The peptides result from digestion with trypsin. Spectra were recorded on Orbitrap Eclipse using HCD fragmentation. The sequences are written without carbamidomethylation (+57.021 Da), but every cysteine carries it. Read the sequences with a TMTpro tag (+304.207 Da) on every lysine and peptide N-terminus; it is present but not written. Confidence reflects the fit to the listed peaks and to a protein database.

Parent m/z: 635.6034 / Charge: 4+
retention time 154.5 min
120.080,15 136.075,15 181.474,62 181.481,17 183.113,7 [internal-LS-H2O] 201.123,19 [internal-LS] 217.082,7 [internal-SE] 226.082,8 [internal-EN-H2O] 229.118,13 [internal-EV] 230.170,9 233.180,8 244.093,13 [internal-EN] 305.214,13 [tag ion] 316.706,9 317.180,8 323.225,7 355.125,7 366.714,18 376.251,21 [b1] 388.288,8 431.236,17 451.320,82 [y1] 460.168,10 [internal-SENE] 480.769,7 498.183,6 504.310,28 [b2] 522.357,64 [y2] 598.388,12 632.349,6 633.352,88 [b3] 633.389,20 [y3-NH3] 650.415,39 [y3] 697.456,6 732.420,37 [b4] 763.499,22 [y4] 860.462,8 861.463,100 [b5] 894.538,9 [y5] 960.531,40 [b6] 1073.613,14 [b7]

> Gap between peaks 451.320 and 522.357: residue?
The step is 71.037; alanine (A) has residue mass 71.037 and matches it.

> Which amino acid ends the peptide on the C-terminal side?
K = lysine.

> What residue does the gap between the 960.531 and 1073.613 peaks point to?
A residue mass of 113.084, that of leucine or isoleucine (L/I), matches the observed gap of 113.082.

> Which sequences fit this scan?
AQEVEVLLSENEMLQAK
Assignment confidence: almost certain
Close rivals: nothing close

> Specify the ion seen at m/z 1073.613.
The peak at m/z 1073.613 is assigned to b7, which represents the first 7 residues (AQEVEVL), charge 1+.